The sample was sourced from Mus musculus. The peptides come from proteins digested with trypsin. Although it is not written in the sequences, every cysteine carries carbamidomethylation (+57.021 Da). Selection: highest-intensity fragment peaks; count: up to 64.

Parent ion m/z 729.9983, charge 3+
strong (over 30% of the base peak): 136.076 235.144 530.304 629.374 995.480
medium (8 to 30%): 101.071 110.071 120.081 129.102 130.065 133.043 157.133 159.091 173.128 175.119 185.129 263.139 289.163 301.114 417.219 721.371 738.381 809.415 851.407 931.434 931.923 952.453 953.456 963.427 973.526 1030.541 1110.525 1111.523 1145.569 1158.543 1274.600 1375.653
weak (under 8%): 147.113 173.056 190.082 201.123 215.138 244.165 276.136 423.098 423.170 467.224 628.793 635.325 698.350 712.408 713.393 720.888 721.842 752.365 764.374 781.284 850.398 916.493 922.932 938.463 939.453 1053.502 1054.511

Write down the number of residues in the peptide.
Its length is 18 residues.

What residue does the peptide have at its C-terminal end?
Arginine, R.

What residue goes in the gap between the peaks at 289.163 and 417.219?
The gap comes to 128.056. The residue that fits is glutamine (Q), residue mass 128.059.

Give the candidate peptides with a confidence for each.
VYCDM[+15.9949]KTEN[+0.9840]GGWTVIQNR (confident)

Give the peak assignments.
136.076 -> immonium Y, 235.144 -> a2, 530.304 -> y4, 629.374 -> y5, 159.091 -> immonium W, 417.219 -> y3, 175.119 -> y1, 1030.541 -> y9, 1274.600 -> y11, 133.043 -> immonium C(cam), 1145.569 -> y10, 263.139 -> b2, 963.427 -> y16^2+, 931.434 -> y16-64^2+, 173.128 -> internal TV-28, 289.163 -> y2, 101.071 -> immonium Q, 973.526 -> y8, 1375.653 -> y12, 201.123 -> internal TV, 712.408 -> y6-18, 713.393 -> y6-17, 173.056 -> internal N[+0.9840]G, 423.098 -> internal CDM[+15.9949], 916.493 -> y7, 276.136 -> internal M[+15.9949]K, 423.170 -> b3

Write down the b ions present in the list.
b2 and b3.

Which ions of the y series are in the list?
y1, y2, y3, y4, y5, y7, y8, y9, y10, y11, y12 and y16.

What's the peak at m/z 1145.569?
The ion y10 gives the peak at m/z 1145.569; it corresponds to the last 10 residues (NGGWTVIQNR), charge 1+.